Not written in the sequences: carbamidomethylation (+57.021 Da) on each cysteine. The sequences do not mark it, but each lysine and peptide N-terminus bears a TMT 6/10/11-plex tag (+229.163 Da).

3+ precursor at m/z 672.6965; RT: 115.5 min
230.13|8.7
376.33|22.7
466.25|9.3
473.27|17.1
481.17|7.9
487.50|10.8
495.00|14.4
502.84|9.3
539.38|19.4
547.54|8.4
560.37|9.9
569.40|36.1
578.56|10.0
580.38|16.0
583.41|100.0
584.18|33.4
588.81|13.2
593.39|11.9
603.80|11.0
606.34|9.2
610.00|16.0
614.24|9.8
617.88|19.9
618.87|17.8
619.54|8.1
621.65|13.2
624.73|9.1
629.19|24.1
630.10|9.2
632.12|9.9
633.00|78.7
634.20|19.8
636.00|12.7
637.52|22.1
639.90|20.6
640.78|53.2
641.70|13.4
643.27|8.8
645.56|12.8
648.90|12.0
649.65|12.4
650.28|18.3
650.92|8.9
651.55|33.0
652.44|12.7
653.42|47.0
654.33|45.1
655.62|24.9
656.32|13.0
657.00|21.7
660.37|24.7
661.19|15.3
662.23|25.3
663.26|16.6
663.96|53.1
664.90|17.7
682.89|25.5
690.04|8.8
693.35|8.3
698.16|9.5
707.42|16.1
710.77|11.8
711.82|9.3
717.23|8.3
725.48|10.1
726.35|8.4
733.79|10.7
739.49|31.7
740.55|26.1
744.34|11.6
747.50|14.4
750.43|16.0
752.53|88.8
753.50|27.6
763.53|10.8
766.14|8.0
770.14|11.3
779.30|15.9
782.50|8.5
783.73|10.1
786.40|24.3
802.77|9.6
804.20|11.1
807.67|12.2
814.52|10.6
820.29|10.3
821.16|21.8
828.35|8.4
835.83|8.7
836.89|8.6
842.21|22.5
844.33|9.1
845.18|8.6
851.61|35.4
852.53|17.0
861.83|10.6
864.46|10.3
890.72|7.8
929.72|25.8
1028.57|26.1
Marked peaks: 583.41 (b7^2), 752.53 (y4), 633.00 (b8^2), 653.42 (y3), 851.61 (y5), 753.50 (y4 13C), 1028.57 (b6), 376.33 (y1), 539.38 (y2), 852.53 (y5 13C), 495.00 (y6^2)
Best candidate: FYSSQWHVVNYK 99%
Formula: C91[13C]8H140N20[15N]2O23
Precursor error: +0.3 ppm
Cleavages seen: 6 of 11
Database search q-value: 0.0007
Source protein: Dedicator of cytokinesis protein 10 (DOCK10, Q96BY6)
Protein positions: 115-126
Protein's organism: Homo sapiens
Neutral mass: 2015.068 Da

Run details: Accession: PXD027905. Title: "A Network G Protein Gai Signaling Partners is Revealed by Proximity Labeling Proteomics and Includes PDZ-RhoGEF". The biological material was derived from Homo sapiens. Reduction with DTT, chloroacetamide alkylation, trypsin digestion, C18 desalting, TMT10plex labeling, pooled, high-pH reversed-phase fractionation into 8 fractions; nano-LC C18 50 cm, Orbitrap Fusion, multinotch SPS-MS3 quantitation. Digested with trypsin. Spectra from Orbitrap Fusion, fragmentation method CID. Expect fragment mass errors of up to 0.5 m/z.